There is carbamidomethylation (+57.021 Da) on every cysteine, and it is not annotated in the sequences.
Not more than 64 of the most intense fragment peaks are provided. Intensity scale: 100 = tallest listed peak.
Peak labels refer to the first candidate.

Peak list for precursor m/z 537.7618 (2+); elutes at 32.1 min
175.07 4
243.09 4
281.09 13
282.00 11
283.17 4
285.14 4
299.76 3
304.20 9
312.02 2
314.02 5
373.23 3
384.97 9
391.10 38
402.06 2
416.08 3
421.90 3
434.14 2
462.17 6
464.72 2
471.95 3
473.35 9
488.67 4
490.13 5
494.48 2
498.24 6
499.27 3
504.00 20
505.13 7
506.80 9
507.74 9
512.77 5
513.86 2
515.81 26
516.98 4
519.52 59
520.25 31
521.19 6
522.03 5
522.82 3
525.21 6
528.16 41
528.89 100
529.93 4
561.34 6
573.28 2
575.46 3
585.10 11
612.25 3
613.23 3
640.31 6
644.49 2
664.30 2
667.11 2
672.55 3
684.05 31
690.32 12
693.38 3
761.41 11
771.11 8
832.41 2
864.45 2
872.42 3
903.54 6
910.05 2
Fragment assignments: 175.07 = y1+ +R; 304.20 = y2+ +E; 391.10 = y3+ +S; 490.13 = y4+ +V; 561.34 = y5+ +A; 281.09 = y5++; 690.32 = y6+ +E; 761.41 = y7+ +A; 832.41 = y8+ +A; 243.09 = b2+ +(+43.01)-QA; 314.02 = b3+ +A; 384.97 = b4+ +A; 585.10 = b6+ +EA; 684.05 = b7+ +V; 528.89 = prec-H2O++
Rank 1: (+43.01)-QAAAEAVSER [fairly confident, 90%]
Monoisotopic mass: 1073.5102 Da
Observed mass: 1073.509 Da

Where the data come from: Organism of origin: Mus musculus. Sample conditions: run type: fraction series; material: testis; extract: phosphopeptides, SCX-IMAC enrichment; fraction: 3. Cleaved with trypsin. Precursors were fragmented using CID; instrument: LTQ Orbitrap. Expect fragment mass errors of up to 0.5 m/z.